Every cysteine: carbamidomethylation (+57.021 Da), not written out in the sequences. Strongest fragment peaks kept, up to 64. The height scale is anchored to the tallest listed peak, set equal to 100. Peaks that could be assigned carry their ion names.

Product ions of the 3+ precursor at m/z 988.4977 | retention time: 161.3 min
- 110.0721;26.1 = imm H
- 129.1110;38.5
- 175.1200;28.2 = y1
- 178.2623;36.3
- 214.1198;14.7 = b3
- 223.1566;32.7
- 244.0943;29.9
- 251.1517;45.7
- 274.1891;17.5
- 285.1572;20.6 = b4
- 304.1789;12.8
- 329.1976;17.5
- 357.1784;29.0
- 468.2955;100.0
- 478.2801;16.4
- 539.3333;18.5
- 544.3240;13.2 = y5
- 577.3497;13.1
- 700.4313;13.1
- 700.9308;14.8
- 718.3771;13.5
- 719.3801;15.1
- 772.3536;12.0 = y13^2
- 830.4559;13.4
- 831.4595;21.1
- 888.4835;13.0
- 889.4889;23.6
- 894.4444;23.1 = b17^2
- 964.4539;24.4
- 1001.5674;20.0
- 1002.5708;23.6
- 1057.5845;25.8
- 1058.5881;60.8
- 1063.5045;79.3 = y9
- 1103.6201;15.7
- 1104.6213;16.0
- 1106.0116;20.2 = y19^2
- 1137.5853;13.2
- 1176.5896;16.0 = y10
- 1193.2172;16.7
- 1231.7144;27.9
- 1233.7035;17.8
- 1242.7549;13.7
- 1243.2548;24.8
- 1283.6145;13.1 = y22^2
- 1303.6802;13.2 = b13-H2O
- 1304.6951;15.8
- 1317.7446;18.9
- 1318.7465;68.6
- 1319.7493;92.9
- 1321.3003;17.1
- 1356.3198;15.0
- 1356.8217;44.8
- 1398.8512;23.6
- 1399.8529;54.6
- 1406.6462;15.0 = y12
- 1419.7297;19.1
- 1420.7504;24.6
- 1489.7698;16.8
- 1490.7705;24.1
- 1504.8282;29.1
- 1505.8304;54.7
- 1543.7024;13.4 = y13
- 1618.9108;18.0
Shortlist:
1. AAAAIELLHCASLVHDDLPCFDNAALR [0.90]
Monoisotopic mass: 2962.4429 Da; Explained intensity: 18%; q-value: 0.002; From protein: Farnesyltranstransferase protein (RHE_PD00244, Q8KLD2); Position in protein: 75-101; Observed mass: 2962.471 Da; Stretches of unproven order: E6-L8, H9-V14, P19-D22, N23-L26

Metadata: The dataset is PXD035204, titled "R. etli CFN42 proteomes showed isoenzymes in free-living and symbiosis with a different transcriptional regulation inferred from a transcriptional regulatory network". Species of origin: Rhizobium etli CFN 42. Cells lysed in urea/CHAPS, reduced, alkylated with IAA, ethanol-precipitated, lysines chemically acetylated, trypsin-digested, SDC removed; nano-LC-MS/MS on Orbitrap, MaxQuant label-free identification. Conditions of this sample: strain: CFN42; material: bacteroids from root nodules; setting: symbiosis with Phaseolus vulgaris; time: 18 days post-inoculation. Proteins were cut into peptides with trypsin. How were the spectra acquired? On LTQ, using HCD.